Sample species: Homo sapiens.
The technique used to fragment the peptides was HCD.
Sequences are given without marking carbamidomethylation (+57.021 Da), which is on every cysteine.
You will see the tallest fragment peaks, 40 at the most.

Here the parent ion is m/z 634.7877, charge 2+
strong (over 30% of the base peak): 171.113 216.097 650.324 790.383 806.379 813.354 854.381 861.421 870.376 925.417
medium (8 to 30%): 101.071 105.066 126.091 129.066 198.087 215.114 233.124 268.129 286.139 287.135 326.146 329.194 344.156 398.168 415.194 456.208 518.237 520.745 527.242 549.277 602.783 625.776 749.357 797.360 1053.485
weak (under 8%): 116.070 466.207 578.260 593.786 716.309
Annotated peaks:
- 116.070: y_1 +P
- 329.194: y_3 +GR
- 549.277: y_5 +GY
- 650.324: y_6 +T
- 797.360: y_7 +M[Oxidation]
- 854.381: y_8 +G
- 925.417: y_9 +A
- 1053.485: y_10 +Q
- 527.242: y_10^2+
- 129.066: b_2 +GA
- 216.097: b_3 +S
- 344.156: b_4 +Q
- 415.194: b_5 +A
- 790.383: y_8-CH4SO
- 861.421: y_9-CH4SO
- 518.237: y_10-H2O^2+
- 198.087: b_3-H2O
- 326.146: b_4-H2O
- 398.168: b_5-NH3
- 101.071: a_2
- 287.135: internal ASQ
Best candidate: GASQAGM[Oxidation]TGYGRP
Match probability: 99%
Runners-up: n/a
Mods: oxidation on M7
Chemical formula: C51H81N17O19S
Calculated monoisotopic mass: 1267.5615 Da
Share of listed intensity explained: 57%
Bond coverage: 9 of 12
From protein: Transgelin (TAGLN, Q01995)
Position in protein: 184-196
Order not shown by the fragments: G1-A2, G9-Y10, G11-R12